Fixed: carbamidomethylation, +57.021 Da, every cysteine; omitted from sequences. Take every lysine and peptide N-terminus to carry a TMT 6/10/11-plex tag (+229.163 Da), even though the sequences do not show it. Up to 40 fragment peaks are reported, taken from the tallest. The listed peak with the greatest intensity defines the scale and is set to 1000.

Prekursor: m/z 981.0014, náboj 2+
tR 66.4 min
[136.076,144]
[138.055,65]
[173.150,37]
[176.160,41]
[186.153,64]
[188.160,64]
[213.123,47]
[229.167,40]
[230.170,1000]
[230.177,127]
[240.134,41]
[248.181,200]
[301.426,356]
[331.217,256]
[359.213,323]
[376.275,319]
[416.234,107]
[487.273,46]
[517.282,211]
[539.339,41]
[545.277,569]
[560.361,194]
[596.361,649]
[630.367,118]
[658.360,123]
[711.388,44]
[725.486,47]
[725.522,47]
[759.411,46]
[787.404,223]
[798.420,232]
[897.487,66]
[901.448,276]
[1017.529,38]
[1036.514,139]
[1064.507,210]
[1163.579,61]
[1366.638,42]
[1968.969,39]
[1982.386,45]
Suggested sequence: Q[Deamidated]GELENYVSDGYK, 0.99
Formula: C81[13C]8H135N17[15N]2O30
Calculated monoisotopic mass: 1959.9831 Da
Error: +2.6 ppm
Intensity explained: 77%
Measured neutral mass: 1959.988 Da
Order not shown by the fragments: none
Labelled peaks: 376.275: y1+; 539.339: y2+; 596.361: y3+; 711.388: y4+; 798.420: y5+; 897.487: y6+; 359.213: b1+; 416.234: b2+; 545.277: b3+; 658.360: b4+; 787.404: b5+; 901.448: b6+; 1064.507: b7+; 1163.579: b8+; 331.217: a1+; 517.282: a3+; 630.367: a4+; 759.411: a5+; 1036.514: a7+; 136.076: imm Y; 230.170: whole tag

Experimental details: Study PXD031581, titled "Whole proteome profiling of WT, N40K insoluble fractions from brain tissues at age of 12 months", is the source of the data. Sample: Mus musculus. Recorded for this sample: run type: fraction series; material: hippocampus; time: 12 months of age; extract: RIPA-insoluble fraction (8 M urea, 2% SDS); tmt mix: wild type and N40K transgenic; fraction: 25. The peptides result from digestion with trypsin. Peptides were fragmented with HCD and the spectra were recorded on Q Exactive HF.